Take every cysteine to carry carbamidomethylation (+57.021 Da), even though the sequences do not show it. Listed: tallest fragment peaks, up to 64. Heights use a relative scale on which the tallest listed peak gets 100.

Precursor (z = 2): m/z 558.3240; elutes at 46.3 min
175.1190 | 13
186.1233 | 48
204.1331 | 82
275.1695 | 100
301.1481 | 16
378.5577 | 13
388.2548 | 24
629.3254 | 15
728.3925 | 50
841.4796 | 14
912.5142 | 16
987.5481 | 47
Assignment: KGDTVQVIAGK
Est. probability: 0.99
Lower-ranked matches: nothing close
Modified residues: none
Chemical formula: C48H86N14O16
Matched intensity: 94%
Bond coverage: 7 of 10
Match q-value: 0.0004
Residues whose order the peaks leave open: T4-Q6, G10-K11
Marked peaks: 186.1233 = b2 | 204.1331 = y2 | 275.1695 = y3 | 301.1481 = b3 | 388.2548 = y4 | 629.3254 = b6 | 728.3925 = b7 | 841.4796 = b8 | 912.5142 = b9 | 987.5481 = y10

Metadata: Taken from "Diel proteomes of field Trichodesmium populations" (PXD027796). The sample: organism: Trichodesmium; material: colonies of mixed morphology; setting: open ocean surface, subtropical Atlantic; extract: SDS protein extract, tryptic digest. Enzyme used for proteolysis: trypsin. For these measurements the instrument was Q Exactive HF.